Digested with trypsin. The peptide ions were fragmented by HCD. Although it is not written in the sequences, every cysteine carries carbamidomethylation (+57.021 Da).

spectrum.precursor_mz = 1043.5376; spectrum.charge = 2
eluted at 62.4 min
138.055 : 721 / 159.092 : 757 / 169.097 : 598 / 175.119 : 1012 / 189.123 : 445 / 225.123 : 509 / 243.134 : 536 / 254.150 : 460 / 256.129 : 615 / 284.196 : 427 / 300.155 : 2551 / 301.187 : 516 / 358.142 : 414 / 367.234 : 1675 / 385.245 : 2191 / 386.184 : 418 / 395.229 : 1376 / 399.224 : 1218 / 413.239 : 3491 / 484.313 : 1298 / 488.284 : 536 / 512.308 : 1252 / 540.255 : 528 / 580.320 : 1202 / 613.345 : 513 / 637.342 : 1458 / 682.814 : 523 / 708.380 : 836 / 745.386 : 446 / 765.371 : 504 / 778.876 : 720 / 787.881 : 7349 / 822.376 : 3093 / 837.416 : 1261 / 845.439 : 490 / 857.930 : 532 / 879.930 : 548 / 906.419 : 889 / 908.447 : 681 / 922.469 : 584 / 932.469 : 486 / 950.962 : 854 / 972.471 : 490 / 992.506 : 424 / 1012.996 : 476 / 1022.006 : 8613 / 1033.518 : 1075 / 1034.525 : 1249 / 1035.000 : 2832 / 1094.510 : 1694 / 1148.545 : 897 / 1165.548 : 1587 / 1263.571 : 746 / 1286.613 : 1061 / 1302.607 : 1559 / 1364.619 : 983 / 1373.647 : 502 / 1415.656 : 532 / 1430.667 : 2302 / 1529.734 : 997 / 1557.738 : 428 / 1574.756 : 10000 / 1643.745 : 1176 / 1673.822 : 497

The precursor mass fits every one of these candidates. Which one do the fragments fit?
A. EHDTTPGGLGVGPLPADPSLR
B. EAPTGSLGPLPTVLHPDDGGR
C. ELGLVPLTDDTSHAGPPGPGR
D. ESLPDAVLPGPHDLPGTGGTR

C; ELGLVPLTDDTSHAGPPGPGR.

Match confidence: 90%
Fragment ions: 1574.756: y16, 787.881: y16²⁺, 413.239: b4, 300.155: b3, 385.245: a4, 367.234: int. GLVP, 637.342: y7, 395.229: b4-H2O, 484.313: a5, 837.416: y17²⁺, 512.308: b5, 1034.525: prec-H2O²⁺, 580.320: y6, 1033.518: y11, 175.119: y1, 1364.619: y14, 1148.545: y12, 708.380: y8, 1263.571: y13, 778.876: y16-H2O²⁺, 922.469: y19²⁺, 243.134: b2, 682.814: y14²⁺, 225.123: b2-H2O, 1673.822: y17, 845.439: y9, 932.469: y10, 1557.738: y16-NH3, 284.196: int. LGL